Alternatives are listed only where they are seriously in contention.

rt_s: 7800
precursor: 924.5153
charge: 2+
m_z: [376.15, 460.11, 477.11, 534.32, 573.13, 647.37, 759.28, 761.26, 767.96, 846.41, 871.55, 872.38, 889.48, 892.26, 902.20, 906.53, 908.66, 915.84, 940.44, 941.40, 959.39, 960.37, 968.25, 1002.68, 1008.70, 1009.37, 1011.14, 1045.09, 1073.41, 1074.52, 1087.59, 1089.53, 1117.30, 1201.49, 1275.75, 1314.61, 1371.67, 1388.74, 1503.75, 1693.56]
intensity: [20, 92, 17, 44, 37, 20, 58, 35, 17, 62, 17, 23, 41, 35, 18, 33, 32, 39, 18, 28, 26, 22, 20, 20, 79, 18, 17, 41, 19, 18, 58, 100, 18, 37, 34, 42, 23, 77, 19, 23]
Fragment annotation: 376.15: y1, 477.11: y2, 534.32: y3, 647.37: y4, 761.26: y5, 889.48: y6, 1002.68: y7, 1089.53: y8, 1275.75: y9, 1388.74: y10, 1503.75: y11, 460.11: b2, 573.13: b3, 759.28: b4, 846.41: b5, 959.39: b6, 1087.59: b7, 1201.49: b8, 1314.61: b9, 1371.67: b10, 872.38: y6-NH3, 941.40: b6-H2O, 915.84: p-H2O(2+)
Peptide: (+229.16)-DDLWSIQNLGTK(+229.16)
Confidence in the match: 0.99
PTMs: a TMT 6/10/11-plex tag on the N-terminus and a TMT 6/10/11-plex tag on K12; Chemical formula: C77[13C]8H136N18[15N]2O25; Error: -1.8 ppm; Matched intensity: 68%; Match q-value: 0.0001; Taxon: Homo sapiens; Measured neutral mass: 1847.016 Da; Residues whose order the peaks leave open: none

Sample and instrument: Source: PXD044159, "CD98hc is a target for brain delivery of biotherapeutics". Sample organism: Homo sapiens. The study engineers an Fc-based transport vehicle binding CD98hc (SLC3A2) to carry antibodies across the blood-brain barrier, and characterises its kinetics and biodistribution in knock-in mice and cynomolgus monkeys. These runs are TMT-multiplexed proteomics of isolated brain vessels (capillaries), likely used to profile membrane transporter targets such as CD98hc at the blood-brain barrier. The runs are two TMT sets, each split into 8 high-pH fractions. Digested with trypsin. Fragmentation by CID; spectra measured on Orbitrap Fusion. Fragment tolerance: 0.5 m/z.